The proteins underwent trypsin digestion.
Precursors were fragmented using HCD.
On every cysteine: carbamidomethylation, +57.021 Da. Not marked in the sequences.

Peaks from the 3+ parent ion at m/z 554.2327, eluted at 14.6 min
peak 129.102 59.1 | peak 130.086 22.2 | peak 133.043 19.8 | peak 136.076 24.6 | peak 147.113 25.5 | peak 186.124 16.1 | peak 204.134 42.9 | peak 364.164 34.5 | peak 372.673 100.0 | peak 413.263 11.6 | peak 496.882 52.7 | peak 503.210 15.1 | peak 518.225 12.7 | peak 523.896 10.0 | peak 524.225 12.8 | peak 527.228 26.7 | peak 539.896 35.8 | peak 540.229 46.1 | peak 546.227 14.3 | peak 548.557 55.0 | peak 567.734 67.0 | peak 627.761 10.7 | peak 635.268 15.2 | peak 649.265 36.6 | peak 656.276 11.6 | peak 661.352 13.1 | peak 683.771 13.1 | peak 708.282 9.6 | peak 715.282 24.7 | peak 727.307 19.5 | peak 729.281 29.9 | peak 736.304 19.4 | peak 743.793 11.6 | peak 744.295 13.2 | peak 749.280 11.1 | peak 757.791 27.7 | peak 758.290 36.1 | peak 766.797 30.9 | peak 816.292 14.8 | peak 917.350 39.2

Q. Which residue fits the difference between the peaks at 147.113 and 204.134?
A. A gap of 57.021 fits glycine (G), residue mass 57.021.

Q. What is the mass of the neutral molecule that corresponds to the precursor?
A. By the relation M = (m/z − 1.00728) × 3, M is 1659.676 Da.

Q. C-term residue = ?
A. K, that is, lysine.

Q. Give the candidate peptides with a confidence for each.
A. [Carbamyl]-EGRRSDTCEYCGK
Conf.: 0.99
Competing matches: none

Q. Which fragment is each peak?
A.
- y(1)-H2O, 129.102
- y(1)-NH3, 130.086
- immonium C(cam), 133.043
- immonium Y, 136.076
- y(1), 147.113
- y(2)-H2O, 186.124
- y(2), 204.134
- y(3), 364.164
- b(6) 2+, 372.673
- y(12) 3+, 496.882
- b(8) 2+, 503.210
- y(4), 527.228
- p-NH3 3+, 548.557
- b(9) 2+, 567.734
- b(10) 2+, 649.265
- y(5), 656.276
- b(6)-NH3, 727.307
- b(11) 2+, 729.281
- y(12)-NH3 2+, 736.304
- b(12)-NH3 2+, 749.280
- b(12) 2+, 757.791
- b(12) 2+ isotope, 758.290
- y(7), 917.350